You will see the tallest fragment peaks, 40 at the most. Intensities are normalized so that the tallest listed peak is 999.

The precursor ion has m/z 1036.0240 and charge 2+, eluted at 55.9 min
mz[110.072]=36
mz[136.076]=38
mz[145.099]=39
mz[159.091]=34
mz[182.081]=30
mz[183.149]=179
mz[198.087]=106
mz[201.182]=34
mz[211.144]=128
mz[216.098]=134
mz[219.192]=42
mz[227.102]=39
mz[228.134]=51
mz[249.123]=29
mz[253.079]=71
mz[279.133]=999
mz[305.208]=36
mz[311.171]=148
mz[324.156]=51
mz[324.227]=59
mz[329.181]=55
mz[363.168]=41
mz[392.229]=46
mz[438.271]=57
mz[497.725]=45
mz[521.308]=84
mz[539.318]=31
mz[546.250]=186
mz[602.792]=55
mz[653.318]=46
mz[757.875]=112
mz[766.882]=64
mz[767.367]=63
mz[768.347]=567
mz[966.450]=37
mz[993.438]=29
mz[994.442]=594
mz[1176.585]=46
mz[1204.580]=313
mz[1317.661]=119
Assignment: (+304.21)-STC(+57.02)DPEPIINTFIPY 99%
Backbone bonds with an ion: 7 of 14; Neutral mass: 2070.033 Da; Termini: one end was not made by the enzyme; Order not fixed by the main ion series: S1-C3, P5-E6, P7-I8, N10-I13
Fragment annotation: 279.13 y_2, 994.44 b_6, 768.35 b_4, 1204.58 b_8, 183.15 PI-CO internal, 311.17 INT-H2O internal, 216.10 NT internal, 211.14 PI internal, 1317.66 b_9, 198.09 NT-H2O internal, 324.23 PII internal, 438.27 PIIN internal, 329.18 INT internal, 228.13 IN internal, 324.16 PEP internal, 653.32 b_3, 1176.59 a_8, 363.17 NTF internal, 227.10 PE internal, 136.08 Y immonium, 966.45 a_6, 539.32 PIINT internal, 182.08 y_1, 249.12 TF internal

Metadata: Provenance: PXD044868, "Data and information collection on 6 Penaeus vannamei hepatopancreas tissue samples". Sample: Penaeus vannamei. Conditions of this sample: material: hepatopancreas; treatment: white spot syndrome virus infection; time: 12 h post infection. The peptides come from proteins digested with trypsin. These spectra were measured on Q Exactive HF.